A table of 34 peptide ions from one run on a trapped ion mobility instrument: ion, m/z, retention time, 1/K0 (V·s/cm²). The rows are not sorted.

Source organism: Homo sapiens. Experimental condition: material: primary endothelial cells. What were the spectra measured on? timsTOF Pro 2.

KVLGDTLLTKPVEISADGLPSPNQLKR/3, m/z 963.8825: 44.3 min, 1/K0 1.187
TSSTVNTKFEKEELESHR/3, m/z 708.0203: 12.4 min, 1/K0 0.947
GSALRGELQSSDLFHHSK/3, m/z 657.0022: 21.3 min, 1/K0 0.927
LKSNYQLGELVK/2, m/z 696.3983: 26.3 min, 1/K0 1.026
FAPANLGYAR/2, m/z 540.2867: 23.4 min, 1/K0 0.864
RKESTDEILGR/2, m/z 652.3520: 10.2 min, 1/K0 0.954
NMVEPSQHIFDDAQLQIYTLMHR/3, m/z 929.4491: 57.1 min, 1/K0 1.122
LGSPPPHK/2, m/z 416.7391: 6.2 min, 1/K0 0.781
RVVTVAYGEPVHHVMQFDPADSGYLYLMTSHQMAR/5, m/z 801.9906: 49.9 min, 1/K0 1.087
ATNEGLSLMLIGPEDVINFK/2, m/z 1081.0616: 61.7 min, 1/K0 1.250
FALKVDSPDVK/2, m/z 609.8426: 25.3 min, 1/K0 0.964
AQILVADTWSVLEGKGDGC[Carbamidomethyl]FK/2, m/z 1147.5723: 52.7 min, 1/K0 1.346
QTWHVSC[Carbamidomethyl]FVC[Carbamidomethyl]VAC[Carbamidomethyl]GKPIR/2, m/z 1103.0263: 35.6 min, 1/K0 1.256
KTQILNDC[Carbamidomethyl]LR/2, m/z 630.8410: 16.3 min, 1/K0 0.966
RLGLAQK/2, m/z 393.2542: 8.4 min, 1/K0 0.769
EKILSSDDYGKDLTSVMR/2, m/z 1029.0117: 33.0 min, 1/K0 1.212
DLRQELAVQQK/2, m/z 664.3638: 19.5 min, 1/K0 0.989
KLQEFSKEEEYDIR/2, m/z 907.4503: 18.0 min, 1/K0 1.121
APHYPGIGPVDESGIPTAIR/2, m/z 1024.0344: 38.9 min, 1/K0 1.196
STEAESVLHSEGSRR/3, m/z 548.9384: 10.3 min, 1/K0 0.847
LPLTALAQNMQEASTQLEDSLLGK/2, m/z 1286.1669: 63.3 min, 1/K0 1.346
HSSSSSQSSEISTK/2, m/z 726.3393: 5.8 min, 1/K0 0.993
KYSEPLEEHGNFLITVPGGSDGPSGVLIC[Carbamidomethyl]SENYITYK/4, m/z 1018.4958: 54.8 min, 1/K0 1.140
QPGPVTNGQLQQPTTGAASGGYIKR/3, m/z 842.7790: 21.2 min, 1/K0 1.091
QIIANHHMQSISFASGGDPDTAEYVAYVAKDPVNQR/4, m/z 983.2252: 41.3 min, 1/K0 1.101
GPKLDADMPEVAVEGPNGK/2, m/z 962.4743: 29.9 min, 1/K0 1.146
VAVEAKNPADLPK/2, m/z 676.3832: 16.1 min, 1/K0 1.036
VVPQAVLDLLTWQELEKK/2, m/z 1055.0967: 60.2 min, 1/K0 1.334
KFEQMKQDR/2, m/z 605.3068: 6.3 min, 1/K0 0.900
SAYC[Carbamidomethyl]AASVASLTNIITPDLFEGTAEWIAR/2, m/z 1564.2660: 63.2 min, 1/K0 1.497
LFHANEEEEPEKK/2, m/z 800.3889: 8.9 min, 1/K0 1.054
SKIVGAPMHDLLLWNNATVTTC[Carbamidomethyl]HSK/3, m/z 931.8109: 41.4 min, 1/K0 1.107
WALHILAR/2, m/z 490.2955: 35.0 min, 1/K0 0.865
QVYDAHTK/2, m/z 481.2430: 6.1 min, 1/K0 0.836